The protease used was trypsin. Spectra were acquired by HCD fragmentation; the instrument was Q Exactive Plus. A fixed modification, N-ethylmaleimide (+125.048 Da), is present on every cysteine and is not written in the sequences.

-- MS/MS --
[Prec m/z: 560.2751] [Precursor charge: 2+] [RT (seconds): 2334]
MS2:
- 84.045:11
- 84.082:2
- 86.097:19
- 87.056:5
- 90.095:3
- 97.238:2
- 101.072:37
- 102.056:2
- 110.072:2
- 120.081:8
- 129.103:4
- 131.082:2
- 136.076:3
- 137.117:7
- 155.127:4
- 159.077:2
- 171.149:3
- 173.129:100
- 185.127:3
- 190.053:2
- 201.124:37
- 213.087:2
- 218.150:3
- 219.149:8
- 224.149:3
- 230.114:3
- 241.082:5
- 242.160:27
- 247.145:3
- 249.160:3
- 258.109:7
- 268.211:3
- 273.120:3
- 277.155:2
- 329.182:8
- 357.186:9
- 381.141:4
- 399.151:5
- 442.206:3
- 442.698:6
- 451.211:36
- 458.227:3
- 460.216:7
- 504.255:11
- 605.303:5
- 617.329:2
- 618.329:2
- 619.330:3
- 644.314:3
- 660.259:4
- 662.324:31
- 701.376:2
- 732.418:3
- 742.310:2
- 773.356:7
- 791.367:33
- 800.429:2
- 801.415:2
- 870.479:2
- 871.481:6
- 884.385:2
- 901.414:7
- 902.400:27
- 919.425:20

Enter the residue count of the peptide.
It contains 10 residues.

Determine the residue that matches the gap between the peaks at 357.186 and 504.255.
Gap 147.069: phenylalanine (F), residue mass 147.068.

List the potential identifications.
SLQEGTFDSK(+8.01) [secure, 99%]

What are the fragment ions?
Imm-E-H2O 84.045
Imm-L/I 86.097
Imm-Q 101.072
Imm-E 102.056
Imm-F 120.081
internal GT-CO 131.082
y1-H2O 137.117
y1 155.127
internal GT 159.077
a2 173.129
b2 201.124
y2-H2O 224.149
internal QE-CO 230.114
y2 242.160
internal QE 258.109
b3 329.182
y3 357.186
y8-H2O^2+ 451.211
b4 458.227
y8^2+ 460.216
y4 504.255
y5 605.303
y6-H2O 644.314
y6 662.324
y7-H2O 773.356
y7 791.367
y8-H2O 901.414
y8-NH3 902.400
y8 919.425

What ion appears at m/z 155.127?
Assignment for m/z 155.127: y1, i.e. the last residue (K), charge 1+.

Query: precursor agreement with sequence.
That is an error of +1.9 ppm, since the calculated m/z is 560.2740.

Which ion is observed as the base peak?
The identity of the m/z 173.129 peak is a2: the first 2 residues (SL), charge 1+, minus CO.